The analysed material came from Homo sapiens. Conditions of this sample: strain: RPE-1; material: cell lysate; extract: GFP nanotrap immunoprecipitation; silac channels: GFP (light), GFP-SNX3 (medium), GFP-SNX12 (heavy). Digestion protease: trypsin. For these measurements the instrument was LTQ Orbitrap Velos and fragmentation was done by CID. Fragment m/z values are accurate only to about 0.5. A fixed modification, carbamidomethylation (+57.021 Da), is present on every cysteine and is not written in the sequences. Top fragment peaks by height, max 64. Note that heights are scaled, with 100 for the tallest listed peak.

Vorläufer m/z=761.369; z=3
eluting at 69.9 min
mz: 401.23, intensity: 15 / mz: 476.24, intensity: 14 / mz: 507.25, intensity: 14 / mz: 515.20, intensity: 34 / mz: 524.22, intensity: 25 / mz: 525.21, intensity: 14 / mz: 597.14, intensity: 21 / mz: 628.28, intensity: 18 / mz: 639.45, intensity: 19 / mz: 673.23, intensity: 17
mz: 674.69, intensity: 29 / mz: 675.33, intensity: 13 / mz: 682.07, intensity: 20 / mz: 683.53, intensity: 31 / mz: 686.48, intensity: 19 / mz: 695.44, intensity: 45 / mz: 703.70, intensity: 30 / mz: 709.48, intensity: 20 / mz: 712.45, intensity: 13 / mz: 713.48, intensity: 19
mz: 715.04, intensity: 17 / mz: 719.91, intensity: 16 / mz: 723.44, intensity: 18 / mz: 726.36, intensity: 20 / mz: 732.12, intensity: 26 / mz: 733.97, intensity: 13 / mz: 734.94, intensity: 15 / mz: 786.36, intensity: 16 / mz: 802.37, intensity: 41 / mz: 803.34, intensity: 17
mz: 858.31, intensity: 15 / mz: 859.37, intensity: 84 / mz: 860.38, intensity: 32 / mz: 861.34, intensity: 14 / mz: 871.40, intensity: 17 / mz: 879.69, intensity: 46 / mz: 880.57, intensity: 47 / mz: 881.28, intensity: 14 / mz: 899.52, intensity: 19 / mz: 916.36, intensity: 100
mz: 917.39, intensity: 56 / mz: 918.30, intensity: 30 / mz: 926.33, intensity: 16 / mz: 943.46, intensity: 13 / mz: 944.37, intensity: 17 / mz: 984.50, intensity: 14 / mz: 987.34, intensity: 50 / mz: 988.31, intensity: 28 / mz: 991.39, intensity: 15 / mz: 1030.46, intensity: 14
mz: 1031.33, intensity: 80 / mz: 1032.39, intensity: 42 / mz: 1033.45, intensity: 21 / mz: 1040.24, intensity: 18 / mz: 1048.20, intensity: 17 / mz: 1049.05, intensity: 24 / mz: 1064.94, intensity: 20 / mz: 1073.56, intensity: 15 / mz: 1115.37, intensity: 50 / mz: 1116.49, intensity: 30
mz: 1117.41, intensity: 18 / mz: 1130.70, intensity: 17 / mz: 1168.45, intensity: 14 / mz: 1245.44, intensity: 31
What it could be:
1) SVEDR[+10.0083]FDQQK[+8.0142]NDYDQLQK[+8.0142] | confident
Modifications: a heavy SILAC label on R5, a heavy SILAC label on K10 and a heavy SILAC label on K18; Matched intensity: 45%; Protein match: Desmoplakin (DSP, P15924); Location: 1127-1144; Neutral mass: 2281.085 Da; Order taken from the database: S1-D4, F6-D7, Y13-D14, L16-Q17
Labelled peaks: 524.22 y4 | 802.37 y6 | 917.39 y7 | 1031.33 y8 | 712.45 y11++ | 926.33 y14++ | 597.14 b5 | 859.37 b7 | 987.34 b8 | 1115.37 b9 | 683.53 b11++ | 879.69 b14++ | 944.37 b15++ | 1064.94 b17++ | 507.25 y4-NH3 | 991.39 b16-H2O++ | 803.34 y6 13C | 860.38 b7 13C | 918.30 y7 13C | 988.31 b8 13C | 1032.39 y8 13C | 1116.49 b9 13C